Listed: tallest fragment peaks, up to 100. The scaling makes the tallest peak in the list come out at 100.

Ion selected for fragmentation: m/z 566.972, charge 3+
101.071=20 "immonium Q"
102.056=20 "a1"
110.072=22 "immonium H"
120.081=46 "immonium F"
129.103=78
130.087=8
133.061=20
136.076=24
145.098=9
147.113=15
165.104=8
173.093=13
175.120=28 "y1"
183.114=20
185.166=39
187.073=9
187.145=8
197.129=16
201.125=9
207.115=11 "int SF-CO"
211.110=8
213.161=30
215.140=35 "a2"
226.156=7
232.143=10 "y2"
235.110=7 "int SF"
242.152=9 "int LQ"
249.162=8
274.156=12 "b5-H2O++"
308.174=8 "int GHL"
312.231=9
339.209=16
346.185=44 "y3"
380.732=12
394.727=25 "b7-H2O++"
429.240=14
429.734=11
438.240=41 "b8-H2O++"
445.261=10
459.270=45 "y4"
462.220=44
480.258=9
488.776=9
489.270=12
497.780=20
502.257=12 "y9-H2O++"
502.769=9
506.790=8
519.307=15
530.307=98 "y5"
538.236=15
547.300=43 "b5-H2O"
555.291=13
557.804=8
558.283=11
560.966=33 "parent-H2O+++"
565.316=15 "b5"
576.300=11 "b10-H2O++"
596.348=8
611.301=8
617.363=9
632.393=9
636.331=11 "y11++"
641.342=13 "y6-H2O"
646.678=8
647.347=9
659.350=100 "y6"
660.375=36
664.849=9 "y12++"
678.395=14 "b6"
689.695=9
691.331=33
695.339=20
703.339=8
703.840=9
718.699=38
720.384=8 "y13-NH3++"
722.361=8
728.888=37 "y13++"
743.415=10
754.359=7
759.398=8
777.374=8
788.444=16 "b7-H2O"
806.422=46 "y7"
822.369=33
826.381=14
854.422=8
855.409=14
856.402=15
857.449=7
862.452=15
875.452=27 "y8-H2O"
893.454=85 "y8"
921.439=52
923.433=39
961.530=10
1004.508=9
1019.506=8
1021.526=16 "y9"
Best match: ELKGHLQSFEAINGR (very strong)
Elemental formula: C74H119N23O23
Calculated monoisotopic mass: 1697.8849 Da
Explained intensity: 48%
Species: Nitratidesulfovibrio vulgaris
Observed mass: 1697.894 Da
Likely interfering peptide: IVVMGSEDVGK (2+, m/z 567.30): 147.113 y1; 213.161 b2; 312.231 b3; 691.331 y7; 822.369 y8; 921.439 y9

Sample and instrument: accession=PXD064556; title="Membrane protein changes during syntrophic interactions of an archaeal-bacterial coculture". The study covers Nitratidesulfovibrio vulgaris str. Hildenborough and Methanococcus maripaludis S2. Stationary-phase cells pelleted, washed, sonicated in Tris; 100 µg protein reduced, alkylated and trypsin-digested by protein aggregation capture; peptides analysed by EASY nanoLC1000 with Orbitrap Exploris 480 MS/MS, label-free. Sample conditions: material: whole cells; medium: CCMA medium, anaerobic, 37 °C; time: stationary phase. Enzymatic digestion was performed using trypsin. Note that the data were acquired on Orbitrap Exploris 480 with HCD fragmentation.